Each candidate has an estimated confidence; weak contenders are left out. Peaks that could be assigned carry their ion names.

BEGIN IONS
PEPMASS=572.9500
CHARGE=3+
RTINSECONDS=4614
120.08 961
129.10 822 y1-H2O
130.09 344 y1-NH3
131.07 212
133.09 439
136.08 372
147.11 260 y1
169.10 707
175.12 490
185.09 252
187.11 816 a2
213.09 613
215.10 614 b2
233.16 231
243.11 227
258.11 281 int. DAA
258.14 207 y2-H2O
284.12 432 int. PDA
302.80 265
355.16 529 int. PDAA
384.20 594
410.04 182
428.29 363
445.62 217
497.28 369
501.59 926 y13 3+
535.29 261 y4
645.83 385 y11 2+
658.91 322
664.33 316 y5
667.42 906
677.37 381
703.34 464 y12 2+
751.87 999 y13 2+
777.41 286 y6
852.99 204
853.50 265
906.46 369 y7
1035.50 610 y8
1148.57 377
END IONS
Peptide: VDPDAALEELEKMEK
Match confidence: 99%
Modifications: none; Chemical formula: C73H121N17O28S; Theoretical neutral mass: 1715.8288 Da; Intensity explained: 50%; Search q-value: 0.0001; From protein: U3 small nucleolar RNA-associated protein 14 homolog A (Utp14a, Q640M1); Position in protein: 274-288; Protein's organism: Mus musculus; Measured neutral mass: 1715.828 Da

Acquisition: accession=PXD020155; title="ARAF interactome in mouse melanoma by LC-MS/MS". Taxon: Mus musculus. The study asks which proteins bind ARAF in NRAS-mutated mouse melanoma cells. Endogenous ARAF was immunoprecipitated from ARAF-only cells (BRAF and CRAF double knockout, 5 replicates) and from control cells with shRNA knockdown of ARAF (4 replicates). The immune complexes were compared by label-free quantitative LC-MS/MS. Sample conditions: strain: NRAS-mutated mouse melanoma cells; material: cultured melanoma cells; medium: HAM F-12 with 10% fetal bovine serum; extract: anti-ARAF immunoprecipitation, on-bead tryptic digest. The protease used was trypsin. MS2 spectra: HCD, acquired on Q Exactive HF-X.